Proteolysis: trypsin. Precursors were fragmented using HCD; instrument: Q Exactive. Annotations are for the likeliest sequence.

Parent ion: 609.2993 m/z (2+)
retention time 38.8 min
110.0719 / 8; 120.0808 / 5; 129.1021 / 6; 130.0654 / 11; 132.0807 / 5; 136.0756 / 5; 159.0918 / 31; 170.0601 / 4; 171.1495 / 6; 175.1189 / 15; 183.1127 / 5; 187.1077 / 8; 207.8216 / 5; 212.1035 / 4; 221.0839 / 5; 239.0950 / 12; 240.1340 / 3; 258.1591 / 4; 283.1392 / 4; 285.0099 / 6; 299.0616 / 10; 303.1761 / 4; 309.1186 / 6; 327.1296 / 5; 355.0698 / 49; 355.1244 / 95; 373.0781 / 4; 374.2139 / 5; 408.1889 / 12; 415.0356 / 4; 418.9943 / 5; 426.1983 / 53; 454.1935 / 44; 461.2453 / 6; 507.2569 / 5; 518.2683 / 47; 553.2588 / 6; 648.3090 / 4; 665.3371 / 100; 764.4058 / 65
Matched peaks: 175.1189 y1+ +R | 303.1761 y2+ +Q | 374.2139 y3+ +A | 461.2453 y4+ +S | 518.2683 y5+ +G | 665.3371 y6+ +F | 764.4058 y7+ +V | 355.1244 b4+ | 454.1935 b5+ +V | 553.2588 b6+ +V | 648.3090 y6-NH3+ | 212.1035 a3+ | 327.1296 a4+ | 426.1983 a5+ | 120.0808 immonium F
Proposed peptide: [-17.0265]-QGADVVFGSAQR
Estimated probability: 0.99
Molecular formula: C52H80N16O18 | Intensity explained: 67% | Bond coverage: 8 of 11 | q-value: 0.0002 | Measured neutral mass: 1216.584 Da